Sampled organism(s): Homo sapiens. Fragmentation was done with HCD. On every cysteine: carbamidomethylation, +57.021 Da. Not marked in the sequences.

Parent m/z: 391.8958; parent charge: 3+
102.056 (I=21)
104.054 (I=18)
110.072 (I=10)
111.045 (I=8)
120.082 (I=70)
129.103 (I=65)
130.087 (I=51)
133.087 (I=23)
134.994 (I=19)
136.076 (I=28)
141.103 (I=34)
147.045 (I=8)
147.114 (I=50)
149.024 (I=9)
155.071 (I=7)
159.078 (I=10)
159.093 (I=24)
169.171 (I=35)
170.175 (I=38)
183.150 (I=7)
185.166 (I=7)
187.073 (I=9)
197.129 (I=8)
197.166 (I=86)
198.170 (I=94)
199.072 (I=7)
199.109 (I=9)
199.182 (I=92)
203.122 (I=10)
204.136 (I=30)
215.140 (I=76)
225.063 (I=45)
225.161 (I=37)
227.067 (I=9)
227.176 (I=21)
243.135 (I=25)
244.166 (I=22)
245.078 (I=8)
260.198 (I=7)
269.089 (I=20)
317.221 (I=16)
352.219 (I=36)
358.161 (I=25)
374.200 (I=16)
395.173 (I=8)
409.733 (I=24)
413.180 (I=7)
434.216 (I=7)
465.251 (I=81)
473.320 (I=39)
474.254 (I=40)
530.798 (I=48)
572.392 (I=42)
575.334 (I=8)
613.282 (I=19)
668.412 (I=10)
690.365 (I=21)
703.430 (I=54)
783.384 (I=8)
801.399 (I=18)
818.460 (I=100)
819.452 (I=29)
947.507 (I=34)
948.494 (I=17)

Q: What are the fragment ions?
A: 147.114 = y1 +K; 204.136 = y2 +G; 317.221 = y3 +L; 473.320 = y4 +R; 572.392 = y5 +V; 703.430 = y6 +M; 352.219 = y6 2+; 818.460 = y7 +D; 409.733 = y7 2+; 947.507 = y8 +E; 474.254 = y8 2+; 530.798 = y9 2+ +L; 227.176 = b2 +IL; 129.103 = y1-H2O; 130.087 = y1-NH3; 465.251 = y8-H2O 2+; 199.182 = a2; 215.140 = int LE-CO; 227.067 = int ED-H2O; 243.135 = int LE; 245.078 = int ED; 358.161 = int LED; 102.056 = imm. E; 104.054 = imm. M

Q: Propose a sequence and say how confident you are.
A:
#1 ILEDMVRLGK (confidence 0.99)

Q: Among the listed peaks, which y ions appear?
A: y1, y2, y3, y4, y5, y6, y7, y8 and y9.

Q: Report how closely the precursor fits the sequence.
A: Theoretical m/z = 391.8935, thus error = +5.8 ppm.

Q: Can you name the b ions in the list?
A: b2.